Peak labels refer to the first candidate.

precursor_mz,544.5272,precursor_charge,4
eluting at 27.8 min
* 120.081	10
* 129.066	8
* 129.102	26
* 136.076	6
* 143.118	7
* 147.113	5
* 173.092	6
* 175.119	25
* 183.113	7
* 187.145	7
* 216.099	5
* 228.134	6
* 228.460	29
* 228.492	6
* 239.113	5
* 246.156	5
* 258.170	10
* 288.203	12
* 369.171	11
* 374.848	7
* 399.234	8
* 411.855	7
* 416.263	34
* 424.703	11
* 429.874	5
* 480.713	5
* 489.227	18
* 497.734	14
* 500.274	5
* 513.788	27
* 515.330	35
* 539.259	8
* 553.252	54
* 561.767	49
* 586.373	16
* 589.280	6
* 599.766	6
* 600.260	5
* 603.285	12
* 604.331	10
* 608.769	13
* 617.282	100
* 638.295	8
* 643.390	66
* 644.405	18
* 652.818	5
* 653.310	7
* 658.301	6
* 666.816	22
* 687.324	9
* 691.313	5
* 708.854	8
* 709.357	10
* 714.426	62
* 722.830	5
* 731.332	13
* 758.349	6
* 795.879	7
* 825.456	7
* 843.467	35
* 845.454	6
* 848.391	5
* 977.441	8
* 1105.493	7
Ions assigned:
- 129.066: internal AG
- 175.119: y1
- 228.134: internal QV
- 258.170: y4(2+)
- 288.203: y2
- 369.171: b10(3+)
- 399.234: y3-17
- 411.855: b11(3+)
- 416.263: y3
- 424.703: b8(2+)
- 480.713: b9-17(2+)
- 489.227: b9(2+)
- 515.330: y4
- 553.252: b10(2+)
- 586.373: y5
- 608.769: b11-17(2+)
- 617.282: b11(2+)
- 643.390: y6
- 658.301: b12-17(2+)
- 666.816: b12(2+)
- 714.426: y7
- 722.830: b13-17(2+)
- 731.332: b13(2+)
- 758.349: b14-17(2+)
- 825.456: y8-18
- 843.467: y8
- 848.391: b8
- 977.441: b9
- 1105.493: b10
Candidate: KGHVSSHDEQQVEAGAVQLR
Estimated probability: 99%
Molecular formula: C90H147N31O32 | Monoisotopic mass: 2174.0828 Da | From protein: A-kinase anchor protein 1, mitochondrial (AKAP1, Q92667) | Position in protein: 30-49 | Organism: Homo sapiens

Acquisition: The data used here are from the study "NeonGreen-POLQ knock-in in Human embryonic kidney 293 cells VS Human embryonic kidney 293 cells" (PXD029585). Sample from Homo sapiens. Experimental condition: strain: HEK-293T; material: nuclear extract; extract: mNeonGreen-Trap immunoprecipitation. Digest: trypsin. The instrument was Orbitrap Exploris 480, and the fragmentation method was HCD.